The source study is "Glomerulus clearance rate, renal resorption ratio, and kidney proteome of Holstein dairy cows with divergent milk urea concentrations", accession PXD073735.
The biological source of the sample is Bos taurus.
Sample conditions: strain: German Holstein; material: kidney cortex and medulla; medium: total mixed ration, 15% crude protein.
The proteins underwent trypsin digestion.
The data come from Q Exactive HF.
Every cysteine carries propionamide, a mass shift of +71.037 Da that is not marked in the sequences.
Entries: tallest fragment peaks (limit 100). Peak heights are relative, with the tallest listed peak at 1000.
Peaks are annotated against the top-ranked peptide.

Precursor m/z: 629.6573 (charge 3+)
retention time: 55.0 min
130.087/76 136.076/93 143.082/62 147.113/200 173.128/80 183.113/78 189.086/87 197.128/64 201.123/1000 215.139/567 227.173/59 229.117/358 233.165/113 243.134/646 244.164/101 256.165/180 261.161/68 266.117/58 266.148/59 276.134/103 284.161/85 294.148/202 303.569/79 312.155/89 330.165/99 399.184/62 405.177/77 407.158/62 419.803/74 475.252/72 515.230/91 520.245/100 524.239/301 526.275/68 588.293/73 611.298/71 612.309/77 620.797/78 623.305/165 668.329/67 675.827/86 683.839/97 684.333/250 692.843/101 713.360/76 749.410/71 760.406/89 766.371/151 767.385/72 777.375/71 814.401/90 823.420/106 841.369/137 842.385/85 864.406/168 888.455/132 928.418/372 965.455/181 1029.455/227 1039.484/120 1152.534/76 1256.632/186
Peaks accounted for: 201.123: y2-NH3 | 243.134: b2 | 215.139: a2 | 684.333: y12-NH3(2+) | 147.113: y1 | 1256.632: y11 | 766.371: y13(2+) | 1039.484: y9-NH3 | 233.165: internal LF-CO | 276.134: internal FQ | 692.843: y12(2+) | 520.245: y9-NH3(2+) | 683.839: y12-H2O(2+) | 814.401: y7 | 612.309: y5 | 130.087: y1-NH3 | 713.360: y6 | 475.252: y4 | 261.161: internal LF
Top candidate: LELFQSLQNTTHEQAK
Match confidence: 99%
Modified residues: none | Monoisotopic mass: 1885.9534 Da | Protein: Golgin A4 (GOLGA4, A0A3Q1N365) | Taxon: Bos taurus